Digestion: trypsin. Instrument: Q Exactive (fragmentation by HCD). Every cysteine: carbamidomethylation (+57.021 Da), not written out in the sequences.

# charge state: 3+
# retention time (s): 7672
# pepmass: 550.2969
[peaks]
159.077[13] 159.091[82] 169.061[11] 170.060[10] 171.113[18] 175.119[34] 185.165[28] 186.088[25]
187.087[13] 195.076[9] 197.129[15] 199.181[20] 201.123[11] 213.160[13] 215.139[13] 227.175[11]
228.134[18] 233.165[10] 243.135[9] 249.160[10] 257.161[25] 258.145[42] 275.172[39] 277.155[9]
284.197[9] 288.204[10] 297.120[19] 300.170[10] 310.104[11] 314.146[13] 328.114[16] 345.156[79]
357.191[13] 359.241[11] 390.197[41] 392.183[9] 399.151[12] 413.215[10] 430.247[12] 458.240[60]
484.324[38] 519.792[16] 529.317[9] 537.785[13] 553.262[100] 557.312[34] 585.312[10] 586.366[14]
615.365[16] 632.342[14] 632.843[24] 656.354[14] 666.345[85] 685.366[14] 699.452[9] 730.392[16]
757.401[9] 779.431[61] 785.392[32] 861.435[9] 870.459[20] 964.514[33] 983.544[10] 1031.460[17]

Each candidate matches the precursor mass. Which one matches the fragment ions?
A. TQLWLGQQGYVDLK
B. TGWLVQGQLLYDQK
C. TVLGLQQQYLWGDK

B, namely TGWLVQGQLLYDQK. A count of matched b and y ions gives 0 for A, 13 for B and 1 for C.

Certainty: 99%
Peak annotations: 553.262 [y4], 666.345 [y5], 159.091 [imm. W], 345.156 [b3], 779.431 [y6], 458.240 [b4], 258.145 [y2-NH3], 390.197 [y3], 275.172 [y2], 557.312 [b5], 964.514 [y8], 185.165 [int(LV-CO)], 186.088 [int(QG)], 257.161 [y2-H2O], 199.181 [int(LL-CO)], 870.459 [b8], 228.134 [int(VQ)], 685.366 [b6], 159.077 [b2], 187.087 [y3-NH3²⁺], 314.146 [int(QGQ)], 213.160 [int(LV)], 537.785 [y9-H2O²⁺], 357.191 [int(GWL)], 430.247 [a4], 227.175 [int(LL)], 249.160 [int(LY-CO)], 300.170 [int(WL)], 413.215 [int(VQGQ)], 983.544 [b9], 277.155 [int(LY)], 529.317 [a5], 392.183 [int(LYD)]
Looks chimeric with: RIEWAEMDMPVLR [z=3] - 175.119 [y1], 288.204 [y2], 484.324 [y4], 585.312 [b4], 615.365 [y5], 656.354 [b5], 730.392 [y6], 785.392 [b6], 861.435 [y7], 1031.460 [b8]